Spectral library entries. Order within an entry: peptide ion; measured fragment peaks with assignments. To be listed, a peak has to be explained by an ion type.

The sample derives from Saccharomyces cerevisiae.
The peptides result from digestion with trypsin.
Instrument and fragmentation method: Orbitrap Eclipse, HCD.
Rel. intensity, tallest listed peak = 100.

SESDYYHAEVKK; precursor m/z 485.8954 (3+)
175.070;4% [SD-CO internal]
189.086;98% [a2+]
199.071;4% [b2-H2O+]
203.066;8% [SD internal]
217.081;45% [b2+]
275.207;9% [y2+]
356.208;11% [y6++]
366.131;16% [SDY internal]
374.278;10% [y3+]
437.213;13% [HAEV internal]
437.743;13% [y7++]
479.890;9% [prec-H2O+++]
519.273;36% [y8++]
574.356;27% [y5+]
576.786;14% [y9++]
611.295;7% [y10-H2O++]
611.797;10% [y10-NH3++]
620.302;100% [y10++]
675.821;15% [y11-H2O++]
676.314;11% [y11-NH3++]
684.826;8% [y11++]
711.411;36% [y6+]
874.471;15% [y7+]
1037.544;7% [y8+]
ID confidence: near certain